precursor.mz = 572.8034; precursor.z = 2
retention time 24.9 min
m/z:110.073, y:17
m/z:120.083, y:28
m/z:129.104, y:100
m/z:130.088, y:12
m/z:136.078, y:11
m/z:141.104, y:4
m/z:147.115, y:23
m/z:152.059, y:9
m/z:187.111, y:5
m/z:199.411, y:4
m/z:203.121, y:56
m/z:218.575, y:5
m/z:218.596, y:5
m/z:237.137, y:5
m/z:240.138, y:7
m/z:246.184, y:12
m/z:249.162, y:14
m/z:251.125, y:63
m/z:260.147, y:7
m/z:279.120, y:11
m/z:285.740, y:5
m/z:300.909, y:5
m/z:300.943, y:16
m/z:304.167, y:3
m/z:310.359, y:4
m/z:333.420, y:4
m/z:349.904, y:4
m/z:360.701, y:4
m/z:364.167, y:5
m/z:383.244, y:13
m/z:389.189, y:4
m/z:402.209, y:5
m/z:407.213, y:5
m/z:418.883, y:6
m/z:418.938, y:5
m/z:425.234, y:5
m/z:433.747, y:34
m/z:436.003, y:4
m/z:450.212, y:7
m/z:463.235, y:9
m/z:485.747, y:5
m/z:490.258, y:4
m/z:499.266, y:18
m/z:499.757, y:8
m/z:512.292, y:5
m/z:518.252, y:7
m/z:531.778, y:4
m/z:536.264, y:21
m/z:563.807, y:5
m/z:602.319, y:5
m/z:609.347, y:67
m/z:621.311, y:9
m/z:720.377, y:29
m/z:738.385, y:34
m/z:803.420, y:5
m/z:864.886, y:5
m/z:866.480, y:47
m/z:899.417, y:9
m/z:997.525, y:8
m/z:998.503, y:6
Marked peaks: 147.115 -> y1, 246.184 -> y2, 383.244 -> y3, 512.292 -> y4, 609.347 -> y5, 738.385 -> y6, 866.480 -> y7, 433.747 -> y7^2+, 997.525 -> y8, 499.266 -> y8^2+, 279.120 -> b2, 407.213 -> b3, 536.264 -> b4, 899.417 -> b7, 450.212 -> b7^2+, 129.104 -> y1-18, 130.088 -> y1-17, 720.377 -> y6-18, 425.234 -> y7-17^2+, 490.258 -> y8-18^2+, 518.252 -> b4-18, 251.125 -> a2, 237.137 -> int(HV), 260.147 -> int(MK), 364.167 -> int(PEH), 389.189 -> int(MKE), 463.235 -> int(PEHV), 110.073 -> H immonium, 120.083 -> F immonium
ID: FMKEPEHVK, probability 99%
Mods: none | Calculated monoisotopic mass: 1143.5747 Da | Bonds covered: 8 of 8 | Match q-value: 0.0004 | Protein: DEAD-box ATP-dependent RNA helicase CshA (cshA, A0AAW8RAM1) | Position in protein: 200-208 | Order not shown by the fragments: none

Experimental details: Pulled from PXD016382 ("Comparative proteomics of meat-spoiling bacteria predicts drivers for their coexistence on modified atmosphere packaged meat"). Sample conditions: material: bacterial cells; medium: meat simulation medium; time: exponential growth phase. Digest: trypsin. Fragmentation by HCD; spectra measured on Q Exactive HF-X.